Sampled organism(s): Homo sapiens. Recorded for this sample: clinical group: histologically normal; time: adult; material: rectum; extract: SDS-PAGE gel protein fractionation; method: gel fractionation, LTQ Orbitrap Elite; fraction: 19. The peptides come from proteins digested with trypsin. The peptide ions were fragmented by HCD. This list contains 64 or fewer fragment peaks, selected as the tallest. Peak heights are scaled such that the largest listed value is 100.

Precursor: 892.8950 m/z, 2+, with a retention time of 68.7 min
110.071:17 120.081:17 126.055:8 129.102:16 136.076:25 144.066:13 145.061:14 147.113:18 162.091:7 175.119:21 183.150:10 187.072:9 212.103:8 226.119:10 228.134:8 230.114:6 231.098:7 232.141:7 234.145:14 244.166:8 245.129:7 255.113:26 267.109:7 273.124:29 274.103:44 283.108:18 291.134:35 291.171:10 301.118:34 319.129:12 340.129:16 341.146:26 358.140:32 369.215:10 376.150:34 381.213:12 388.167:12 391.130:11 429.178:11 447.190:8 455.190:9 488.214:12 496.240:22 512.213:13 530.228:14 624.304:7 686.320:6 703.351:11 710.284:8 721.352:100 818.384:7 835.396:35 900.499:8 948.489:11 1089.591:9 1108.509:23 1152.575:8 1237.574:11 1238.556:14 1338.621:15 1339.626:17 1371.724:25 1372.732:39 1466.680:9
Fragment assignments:
- F immonium, 120.081
- y1-H2O, 129.102
- a1, 144.066
- y1, 147.113
- NP internal, 212.103
- PQ internal, 226.119
- IN internal, 228.134
- GAT internal, 230.114
- TE internal, 231.098
- y2, 234.145
- a2, 291.134
- b2-H2O, 301.118
- b2, 319.129
- PQD internal, 341.146
- b3-H2O, 358.140
- b3, 376.150
- y3, 381.213
- C(+57.02)IN internal, 388.167
- TEC(+57.02) internal, 391.130
- b4-H2O, 429.178
- b4, 447.190
- NPQD internal, 455.190
- PQDF internal, 488.214
- y4, 496.240
- b5-H2O, 530.228
- y5, 624.304
- y6-H2O, 703.351
- y6, 721.352
- y7-NH3, 818.384
- y7, 835.396
- y8, 948.489
- y9, 1108.509
- y10, 1237.574
- y11, 1338.621
- y11 13C, 1339.626
- y13, 1466.680
Likeliest peptide: (+42.01)-EFGATEC(+57.02)INPQDFSK
Chance of being right: 99%
Other candidates: -
Chemical formula: C77H113N19O28S
Intensity explained: 61%
From protein: Alcohol dehydrogenase class-3 (ADH5, P11766)
Position in protein: 234-248
Taxon: Homo sapiens
Precursor neutral mass: 1783.775 Da